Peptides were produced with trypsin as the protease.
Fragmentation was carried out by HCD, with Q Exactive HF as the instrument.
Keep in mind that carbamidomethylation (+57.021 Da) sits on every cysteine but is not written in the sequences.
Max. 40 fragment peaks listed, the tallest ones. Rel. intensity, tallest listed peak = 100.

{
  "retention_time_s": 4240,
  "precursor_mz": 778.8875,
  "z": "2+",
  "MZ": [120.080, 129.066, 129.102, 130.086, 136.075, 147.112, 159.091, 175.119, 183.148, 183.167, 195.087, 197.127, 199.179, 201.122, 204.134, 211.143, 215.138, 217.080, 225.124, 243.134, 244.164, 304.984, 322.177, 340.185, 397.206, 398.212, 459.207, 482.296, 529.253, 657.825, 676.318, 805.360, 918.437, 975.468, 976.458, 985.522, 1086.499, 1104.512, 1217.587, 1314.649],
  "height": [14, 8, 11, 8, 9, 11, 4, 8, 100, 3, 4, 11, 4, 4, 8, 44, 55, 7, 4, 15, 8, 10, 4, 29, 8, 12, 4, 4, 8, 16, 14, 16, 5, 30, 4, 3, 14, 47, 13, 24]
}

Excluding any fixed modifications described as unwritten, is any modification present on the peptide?
Modifications to report: none.

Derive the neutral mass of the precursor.
1555.760 Da, calculated as (m/z − 1.00728) × 2.

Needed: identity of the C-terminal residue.
That is lysine (K).

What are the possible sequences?
- EIPIEGLEFMGHGK	confident

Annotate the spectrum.
internal IP-CO = 183.148, a2 = 215.138, y10 = 1104.512, internal IP = 211.143, y9 = 975.468, b3 = 340.185, y12 = 1314.649, y12^2 = 657.825, y7 = 805.360, b2 = 243.134, imm(F) = 120.080, y10-H2O = 1086.499, y6 = 676.318, y11 = 1217.587, y4 = 398.212, y1 = 147.112, y1-H2O = 129.102, internal PIEG = 397.206, y2 = 204.134, y5 = 529.253, y1-NH3 = 130.086, y8 = 918.437, b3-H2O = 322.177, b2-H2O = 225.124, internal GH = 195.087

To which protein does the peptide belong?
TP53-regulated inhibitor of apoptosis 1 (Triap1, Q9D8Z2), residues 56 to 69.